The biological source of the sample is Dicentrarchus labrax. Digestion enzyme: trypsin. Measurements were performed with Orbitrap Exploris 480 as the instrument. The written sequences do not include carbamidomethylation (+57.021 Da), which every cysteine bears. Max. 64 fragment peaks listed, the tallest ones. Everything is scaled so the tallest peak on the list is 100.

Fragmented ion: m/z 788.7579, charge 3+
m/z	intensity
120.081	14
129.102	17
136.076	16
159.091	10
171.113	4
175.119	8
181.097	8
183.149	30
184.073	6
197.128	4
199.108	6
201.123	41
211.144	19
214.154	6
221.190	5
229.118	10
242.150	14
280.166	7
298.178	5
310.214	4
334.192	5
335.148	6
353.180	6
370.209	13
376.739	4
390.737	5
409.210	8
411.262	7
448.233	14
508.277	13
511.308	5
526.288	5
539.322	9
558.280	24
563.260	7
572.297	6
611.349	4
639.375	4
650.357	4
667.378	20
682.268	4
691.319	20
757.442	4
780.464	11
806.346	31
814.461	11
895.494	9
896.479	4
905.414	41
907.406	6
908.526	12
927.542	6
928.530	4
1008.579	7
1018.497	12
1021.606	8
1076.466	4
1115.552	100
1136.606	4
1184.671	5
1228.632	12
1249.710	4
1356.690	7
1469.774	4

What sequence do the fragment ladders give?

The uncharged mass of the precursor at m/z 788.7579 (3+) is 2363.252 Da.

y ladder from the C-terminus, baseline water + proton = 19.018:
y1 175.119: +156.101 = R
y2 335.148: +160.029 = C(+57.02)
y3 448.233: +113.085 = L/I
y4 563.260: +115.027 = D
y5 691.319: +128.059 = Q
y6 806.346: +115.027 = D
y7 905.414: +99.068 = V
y8 1018.497: +113.083 = L/I
y9 1115.552: +97.055 = P
y10 1228.632: +113.080 = L/I
y11 1356.690: +128.058 = Q
y12 1469.774: +113.084 = L/I
Gap between the last y ion and the whole peptide (MH+): 894.49 = an unassigned stretch

b ladder as read from the N-terminus, with a proton (1.007) as the base:
b2 229.118: +228.111 = a gap that may be D + L/I, or E + V, or M + P (this step gives no order)
b? 526.288: +297.170 = an unassigned stretch
b? 639.375: +113.087 = L/I
b? 895.494: +256.119 = tentatively Q + Q
b? 1008.579: +113.085 = L/I
b? 1249.710: +241.131 = a gap that may be L/I + Q (this step gives no order)

Result: (228.111 Da)(297.170 Da)L(256.119 Da)LQLPLVDQDLCR, incomplete where a mass is shown. I and L are not distinguished.

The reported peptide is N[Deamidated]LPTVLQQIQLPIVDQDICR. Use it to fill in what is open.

228.111: N[Deamidated]L, 228.111 by calculation
297.170: PTV, 297.169 by calculation
256.119: QQ, 256.117 by calculation
The whole peptide comes to 2363.252 Da, against 2363.252 measured.

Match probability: 98%
Peak identities:
171.113 → internal-PT-CO
175.119 → y1+
181.097 → internal-PT-H2O
183.149 → internal-LP-CO
199.108 → internal-PT
201.123 → a2+
211.144 → internal-LP
214.154 → internal-LQ-CO
229.118 → b2+
242.150 → internal-LQ
298.178 → a3+
310.214 → internal-PIV
335.148 → y2+
370.209 → internal-LQQ
409.210 → b4-H2O+
411.262 → internal-LPTV
448.233 → y3+
508.277 → b5-H2O+
526.288 → b5+
539.322 → internal-PTVLQ
558.280 → y9++
563.260 → y4+
639.375 → b6+
667.378 → internal-PTVLQQ
691.319 → y5+
806.346 → y6+
895.494 → b8+
905.414 → y7+
1008.579 → b9+
1018.497 → y8+
1115.552 → y9+
1228.632 → y10+
1249.710 → b11+
1356.690 → y11+
1469.774 → y12+